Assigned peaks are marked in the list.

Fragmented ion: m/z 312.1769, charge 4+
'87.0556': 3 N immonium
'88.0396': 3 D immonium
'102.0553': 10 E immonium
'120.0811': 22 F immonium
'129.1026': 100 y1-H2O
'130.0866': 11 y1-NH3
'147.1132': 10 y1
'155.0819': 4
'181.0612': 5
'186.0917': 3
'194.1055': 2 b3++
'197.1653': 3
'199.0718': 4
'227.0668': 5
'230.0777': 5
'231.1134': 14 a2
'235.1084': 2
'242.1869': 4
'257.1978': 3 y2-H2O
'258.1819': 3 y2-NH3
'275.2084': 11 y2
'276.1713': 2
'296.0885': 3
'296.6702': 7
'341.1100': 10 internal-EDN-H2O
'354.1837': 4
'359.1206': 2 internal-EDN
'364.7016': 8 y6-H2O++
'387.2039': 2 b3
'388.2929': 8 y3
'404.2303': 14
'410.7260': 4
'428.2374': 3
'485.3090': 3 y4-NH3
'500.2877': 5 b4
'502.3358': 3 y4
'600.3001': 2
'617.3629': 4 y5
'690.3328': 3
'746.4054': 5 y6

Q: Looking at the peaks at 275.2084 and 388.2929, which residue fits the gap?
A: A difference of 113.0845 is observed; it matches leucine or isoleucine (L/I), residue mass 113.0841.

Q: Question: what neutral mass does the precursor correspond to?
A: Take the m/z, subtract 1.00728, multiply what remains by 4, and you get 1244.678 Da.

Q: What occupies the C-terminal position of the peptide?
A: That is lysine (K).

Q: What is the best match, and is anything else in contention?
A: [Glu->pyro-Glu]-EFKIEDNLKK (99%)

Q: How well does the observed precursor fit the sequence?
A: Compared with the calculated m/z (312.1764), the error amounts to +1.6 ppm.

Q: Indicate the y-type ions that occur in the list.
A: y1, y2, y3, y4, y5 and y6.